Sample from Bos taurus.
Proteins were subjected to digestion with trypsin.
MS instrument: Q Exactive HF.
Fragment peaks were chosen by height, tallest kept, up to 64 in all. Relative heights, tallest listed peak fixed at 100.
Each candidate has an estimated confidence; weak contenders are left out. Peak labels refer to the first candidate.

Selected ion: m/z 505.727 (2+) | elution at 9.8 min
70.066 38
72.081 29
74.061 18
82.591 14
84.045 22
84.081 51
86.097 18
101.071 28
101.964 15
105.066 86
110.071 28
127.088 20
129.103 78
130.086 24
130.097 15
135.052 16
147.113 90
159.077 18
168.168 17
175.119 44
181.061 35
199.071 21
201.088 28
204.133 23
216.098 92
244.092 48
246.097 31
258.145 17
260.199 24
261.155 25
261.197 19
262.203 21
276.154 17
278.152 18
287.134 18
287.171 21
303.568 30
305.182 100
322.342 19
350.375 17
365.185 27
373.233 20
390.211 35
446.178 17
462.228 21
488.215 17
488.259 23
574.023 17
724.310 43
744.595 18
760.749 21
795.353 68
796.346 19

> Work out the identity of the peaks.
{"y1 +K": 147.11, "y2 +M": 278.15, "y3 +S": 365.19, "y6 +TEE": 724.31, "y7 +A": 795.35, "b2 +SQ": 216.10, "b3 +A": 287.13, "y1-H2O": 129.10, "y1-NH3": 130.09, "b2-NH3": 199.07, "imm T": 74.06, "imm E-H2O": 84.05, "imm K-NH3": 84.08, "imm Q": 101.07}

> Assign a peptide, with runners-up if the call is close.
SQATEESMK, probability 0.99

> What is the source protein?
NADH:ubiquinone oxidoreductase subunit V3 (NDUFV3, A0A3Q1N7L1), residues 291 to 299.

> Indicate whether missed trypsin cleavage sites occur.
Missed sites: 0.

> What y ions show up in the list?
y1, y2, y3, y6 and y7.